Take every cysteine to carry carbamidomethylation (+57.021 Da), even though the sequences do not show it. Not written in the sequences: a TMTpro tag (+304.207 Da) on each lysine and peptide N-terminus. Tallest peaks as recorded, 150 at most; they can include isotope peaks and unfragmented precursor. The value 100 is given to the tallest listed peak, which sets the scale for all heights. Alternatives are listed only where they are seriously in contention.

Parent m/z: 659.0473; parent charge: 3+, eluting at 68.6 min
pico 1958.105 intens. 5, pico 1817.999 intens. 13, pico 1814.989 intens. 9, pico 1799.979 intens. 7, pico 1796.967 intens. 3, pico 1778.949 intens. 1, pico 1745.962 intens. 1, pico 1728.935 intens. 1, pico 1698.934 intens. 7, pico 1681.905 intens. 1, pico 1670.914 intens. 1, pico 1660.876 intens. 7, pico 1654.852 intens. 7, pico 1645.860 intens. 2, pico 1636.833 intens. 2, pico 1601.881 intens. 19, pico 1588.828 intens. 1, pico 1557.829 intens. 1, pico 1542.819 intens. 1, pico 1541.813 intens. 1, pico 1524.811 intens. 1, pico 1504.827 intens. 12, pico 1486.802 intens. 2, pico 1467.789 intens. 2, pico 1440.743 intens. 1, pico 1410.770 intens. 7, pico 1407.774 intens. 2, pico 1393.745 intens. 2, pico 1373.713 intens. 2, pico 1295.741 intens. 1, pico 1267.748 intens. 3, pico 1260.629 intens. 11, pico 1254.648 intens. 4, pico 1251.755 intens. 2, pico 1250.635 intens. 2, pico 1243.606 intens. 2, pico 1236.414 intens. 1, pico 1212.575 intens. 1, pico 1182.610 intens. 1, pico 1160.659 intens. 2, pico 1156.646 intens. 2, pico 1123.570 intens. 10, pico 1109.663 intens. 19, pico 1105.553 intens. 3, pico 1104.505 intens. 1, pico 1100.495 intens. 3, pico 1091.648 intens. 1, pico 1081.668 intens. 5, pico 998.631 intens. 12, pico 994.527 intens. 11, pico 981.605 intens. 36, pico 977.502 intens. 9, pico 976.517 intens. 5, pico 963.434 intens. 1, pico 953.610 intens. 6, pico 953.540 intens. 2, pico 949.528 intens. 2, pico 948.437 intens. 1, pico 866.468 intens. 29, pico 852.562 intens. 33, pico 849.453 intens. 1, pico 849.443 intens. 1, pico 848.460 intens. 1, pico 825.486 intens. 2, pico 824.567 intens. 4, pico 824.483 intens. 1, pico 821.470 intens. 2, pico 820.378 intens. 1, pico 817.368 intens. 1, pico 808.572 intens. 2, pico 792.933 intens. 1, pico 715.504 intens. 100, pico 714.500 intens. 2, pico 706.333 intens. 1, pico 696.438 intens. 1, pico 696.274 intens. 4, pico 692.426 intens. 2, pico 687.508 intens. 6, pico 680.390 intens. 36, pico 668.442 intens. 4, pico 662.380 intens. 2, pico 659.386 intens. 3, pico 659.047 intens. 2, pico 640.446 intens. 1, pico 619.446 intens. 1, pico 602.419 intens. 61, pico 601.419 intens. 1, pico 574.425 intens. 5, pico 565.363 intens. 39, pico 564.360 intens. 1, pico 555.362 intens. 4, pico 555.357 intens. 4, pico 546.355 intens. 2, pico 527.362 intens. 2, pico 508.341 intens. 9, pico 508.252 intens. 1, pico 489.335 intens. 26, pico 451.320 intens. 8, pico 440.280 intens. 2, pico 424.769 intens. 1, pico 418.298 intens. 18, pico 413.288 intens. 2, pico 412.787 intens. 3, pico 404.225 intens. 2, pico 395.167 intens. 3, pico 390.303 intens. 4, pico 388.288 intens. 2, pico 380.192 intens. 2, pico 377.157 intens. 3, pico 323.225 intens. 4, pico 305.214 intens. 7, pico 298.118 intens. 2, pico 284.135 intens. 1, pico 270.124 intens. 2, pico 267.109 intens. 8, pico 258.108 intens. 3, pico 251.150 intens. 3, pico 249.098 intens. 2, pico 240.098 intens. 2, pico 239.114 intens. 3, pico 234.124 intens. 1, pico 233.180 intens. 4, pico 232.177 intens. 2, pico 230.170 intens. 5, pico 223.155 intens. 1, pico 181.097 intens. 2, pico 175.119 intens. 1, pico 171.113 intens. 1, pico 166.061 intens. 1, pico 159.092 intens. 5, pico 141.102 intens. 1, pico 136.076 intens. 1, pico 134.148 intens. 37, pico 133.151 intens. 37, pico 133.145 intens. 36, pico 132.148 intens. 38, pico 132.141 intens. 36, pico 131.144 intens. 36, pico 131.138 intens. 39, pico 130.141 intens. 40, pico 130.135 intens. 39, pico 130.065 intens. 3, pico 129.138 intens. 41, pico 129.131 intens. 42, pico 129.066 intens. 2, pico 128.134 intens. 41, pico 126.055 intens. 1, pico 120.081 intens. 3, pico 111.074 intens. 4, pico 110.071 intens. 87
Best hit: LALLHEQWDGGK
Reliability: 99%
PTMs: only the fixed ones | Theoretical neutral mass: 1974.1184 Da | Mass error: +0.8 ppm | Protein: Steroid receptor RNA activator 1 (Sra1, Q6QGW5) | Neutral mass: 1974.120 Da | Stretches of unproven order: none
Matched peaks: 110.071 (H immonium), 111.074 (H immonium+i), 128.134 (reporter), 129.131 (reporter), 129.138 (reporter), 130.135 (reporter), 130.141 (reporter), 131.138 (reporter), 131.144 (reporter), 132.141 (reporter), 132.148 (reporter), 133.145 (reporter), 133.151 (reporter), 134.148 (reporter), 159.092 (W immonium), 223.155 (internal LH-CO), 239.114 (internal HE-CO), 240.098 (internal EQ-H2O), 249.098 (internal HE-H2O), 251.150 (internal LH), 258.108 (internal EQ), 267.109 (internal HE), 305.214 (whole tag), 377.157 (internal HEQ-H2O), 380.192 (internal LHE), 390.303 (a1), 395.167 (internal HEQ), 418.298 (b1), 451.320 (y1), 489.335 (b2), 508.252 (internal LHEQ), 508.341 (y2), 565.363 (y3), 574.425 (a3), 602.419 (b3), 659.047 (prec^3), 659.386 (prec^3+i), 662.380 (y4-H2O), 680.390 (y4), 687.508 (a4), 715.504 (b4), 824.567 (a5), 848.460 (y5-H2O), 849.443 (y5-NH3), 852.562 (b5), 866.468 (y5), 953.610 (a6), 976.517 (y6-H2O), 977.502 (y6-NH3), 981.605 (b6), 994.527 (y6), 1081.668 (a7), 1091.648 (b7-H2O), 1105.553 (y7-H2O), 1109.663 (b7), 1123.570 (y7), 1243.606 (y8-NH3), 1260.629 (y8), 1267.748 (a8), 1295.741 (b8), 1373.713 (y9), 1393.745 (b9-NH3), 1410.770 (b9), 1467.789 (b10), 1486.802 (y10), 1524.811 (b11), 1557.829 (y11)

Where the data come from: Sample origin: Rattus norvegicus. Conditions of this sample: material: hippocampus; time: aged (70 weeks old at start); tmt mix: ethanol gavage and water gavage rats; fraction: 11. The peptides come from proteins digested with trypsin. The experiment used Q Exactive HF as its mass spectrometer.